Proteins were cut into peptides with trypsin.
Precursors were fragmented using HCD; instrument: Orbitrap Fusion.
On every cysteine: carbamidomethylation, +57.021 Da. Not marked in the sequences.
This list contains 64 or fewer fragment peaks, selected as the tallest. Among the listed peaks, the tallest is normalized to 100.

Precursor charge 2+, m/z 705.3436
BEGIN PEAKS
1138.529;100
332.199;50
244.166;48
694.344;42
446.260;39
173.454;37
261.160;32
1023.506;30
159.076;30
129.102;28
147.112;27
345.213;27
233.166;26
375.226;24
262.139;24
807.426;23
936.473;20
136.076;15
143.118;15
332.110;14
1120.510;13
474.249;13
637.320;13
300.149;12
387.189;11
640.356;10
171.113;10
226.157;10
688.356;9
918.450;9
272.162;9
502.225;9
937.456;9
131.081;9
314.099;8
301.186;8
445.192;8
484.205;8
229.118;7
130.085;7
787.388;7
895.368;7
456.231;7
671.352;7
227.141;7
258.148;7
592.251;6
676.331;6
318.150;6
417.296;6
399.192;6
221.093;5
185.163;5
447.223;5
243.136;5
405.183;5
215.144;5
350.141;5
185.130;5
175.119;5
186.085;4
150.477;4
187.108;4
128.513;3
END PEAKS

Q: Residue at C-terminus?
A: Lysine, written K.

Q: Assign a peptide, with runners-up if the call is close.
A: TGIDSELGYETPK (near certain, 99%)

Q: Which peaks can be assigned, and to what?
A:
147.11  y1 +K
244.17  y2 +P
345.21  y3 +T
637.32  y5 +YE
694.34  y6 +G
807.43  y7 +L
936.47  y8 +E
1023.51  y9 +S
1138.53  y10 +D
159.08  b2 +TG
272.16  b3 +I
387.19  b4 +D
129.10  y1-H2O
130.09  y1-NH3
226.16  y2-H2O
227.14  y2-NH3
676.33  y6-H2O
918.45  y8-H2O
1120.51  y10-H2O
131.08  a2
143.12  GI-CO internal
171.11  GI internal
221.09  GY internal
229.12  ID internal
243.14  EL internal
314.10  DSE-H2O internal
332.11  DSE internal
445.19  IDSE internal
136.08  imm Y

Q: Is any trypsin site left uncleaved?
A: There are none.

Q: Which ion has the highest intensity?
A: The peak at m/z 1138.529 belongs to y10, i.e. the last 10 residues (DSELGYETPK), charge 1+.

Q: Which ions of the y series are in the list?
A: y1, y2, y3, y5, y6, y7, y8, y9 and y10.

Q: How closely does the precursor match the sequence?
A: Calculation gives m/z 705.3434, hence an error of +0.3 ppm.